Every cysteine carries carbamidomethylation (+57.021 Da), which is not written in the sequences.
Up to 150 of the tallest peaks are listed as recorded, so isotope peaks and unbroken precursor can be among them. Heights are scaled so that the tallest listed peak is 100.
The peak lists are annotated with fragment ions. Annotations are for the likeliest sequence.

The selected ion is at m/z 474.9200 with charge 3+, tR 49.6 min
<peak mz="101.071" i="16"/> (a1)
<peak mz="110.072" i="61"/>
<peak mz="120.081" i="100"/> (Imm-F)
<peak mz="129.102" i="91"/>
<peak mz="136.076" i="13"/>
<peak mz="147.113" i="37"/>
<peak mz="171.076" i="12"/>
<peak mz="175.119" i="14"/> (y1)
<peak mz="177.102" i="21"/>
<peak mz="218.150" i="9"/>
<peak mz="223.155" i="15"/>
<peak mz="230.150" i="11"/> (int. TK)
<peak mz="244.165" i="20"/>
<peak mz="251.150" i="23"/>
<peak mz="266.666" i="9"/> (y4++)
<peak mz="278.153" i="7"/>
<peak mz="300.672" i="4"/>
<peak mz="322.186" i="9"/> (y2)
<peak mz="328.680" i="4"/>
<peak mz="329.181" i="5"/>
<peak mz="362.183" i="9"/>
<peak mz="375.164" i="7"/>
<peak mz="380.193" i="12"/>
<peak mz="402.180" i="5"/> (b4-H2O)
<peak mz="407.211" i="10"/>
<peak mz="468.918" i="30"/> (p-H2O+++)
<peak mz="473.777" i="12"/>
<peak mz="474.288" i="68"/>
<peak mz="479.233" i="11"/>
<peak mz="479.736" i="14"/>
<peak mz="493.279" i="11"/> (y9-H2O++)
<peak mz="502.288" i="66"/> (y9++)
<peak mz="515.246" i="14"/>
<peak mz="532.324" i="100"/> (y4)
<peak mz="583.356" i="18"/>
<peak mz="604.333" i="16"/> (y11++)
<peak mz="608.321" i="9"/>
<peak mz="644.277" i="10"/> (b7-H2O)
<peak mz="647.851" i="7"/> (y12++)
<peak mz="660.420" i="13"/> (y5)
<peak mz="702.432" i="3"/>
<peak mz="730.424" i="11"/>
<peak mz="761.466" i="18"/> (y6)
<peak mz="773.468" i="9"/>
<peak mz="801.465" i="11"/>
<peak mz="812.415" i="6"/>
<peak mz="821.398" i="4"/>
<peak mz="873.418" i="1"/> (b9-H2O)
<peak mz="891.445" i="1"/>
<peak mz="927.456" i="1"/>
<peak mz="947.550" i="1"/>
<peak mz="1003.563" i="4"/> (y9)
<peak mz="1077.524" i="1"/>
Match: QSGFGGQTKPIFR
Estimated confidence: 99%
Mods: none | Molecular formula: C64H99N19O18 | Theoretical neutral mass: 1421.7415 Da | Precursor mass error: -2.4 ppm | Matched intensity: 44% | From protein: Large ribosomal subunit protein eL42 (rpl-36A, P48166) | Protein positions: 46-58 | Protein's organism: Caenorhabditis elegans | Residues the ladder does not order: G3-F4, G5-Q7, P10-I11

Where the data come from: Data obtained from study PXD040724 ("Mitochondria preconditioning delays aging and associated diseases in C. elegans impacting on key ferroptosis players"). Species sampled: Caenorhabditis elegans. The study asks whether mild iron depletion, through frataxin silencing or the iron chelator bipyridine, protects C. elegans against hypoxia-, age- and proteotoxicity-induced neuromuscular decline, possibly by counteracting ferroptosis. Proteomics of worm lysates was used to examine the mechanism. About 4000 worms per sample lysed with a TissueLyser II, in-solution tryptic digestion, micro-SPE clean-up, LC-MS/MS on a Q Exactive. Recorded for this sample: material: whole worms; extract: tryptic digest of worm lysate. The protease here was trypsin. MS used: Q Exactive.